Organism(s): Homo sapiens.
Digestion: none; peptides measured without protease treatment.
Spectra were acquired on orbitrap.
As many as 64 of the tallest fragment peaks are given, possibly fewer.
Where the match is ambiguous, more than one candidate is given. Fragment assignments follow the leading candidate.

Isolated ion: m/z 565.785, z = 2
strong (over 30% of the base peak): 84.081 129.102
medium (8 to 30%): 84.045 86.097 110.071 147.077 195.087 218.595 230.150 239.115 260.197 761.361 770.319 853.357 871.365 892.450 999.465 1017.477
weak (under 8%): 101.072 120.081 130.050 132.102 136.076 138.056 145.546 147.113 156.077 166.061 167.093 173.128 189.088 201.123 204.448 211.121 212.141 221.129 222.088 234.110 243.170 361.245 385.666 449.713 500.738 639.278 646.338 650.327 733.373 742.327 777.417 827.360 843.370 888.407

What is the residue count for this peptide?
Number of residues: 9.

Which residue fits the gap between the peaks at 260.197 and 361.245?
Measured gap 101.048 versus residue mass 101.048: a match to threonine (T).

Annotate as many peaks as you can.
132.102 (y1 +L), 260.197 (y2 +K), 361.245 (y3 +T), 777.417 (y6 +REM), 892.450 (y7 +D), 239.115 (b2 +TH), 639.278 (b5 +DRE), 770.319 (b6 +M), 385.666 (b6^2), 871.365 (b7 +T), 999.465 (b8 +K), 243.170 (y2-NH3), 853.357 (b7-H2O), 211.121 (a2), 742.327 (a6), 843.370 (a7), 84.045 (imm E-H2O), 84.081 (imm K-NH3), 86.097 (imm L/I), 110.071 (imm H)

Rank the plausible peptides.
THDREMTKL (very high)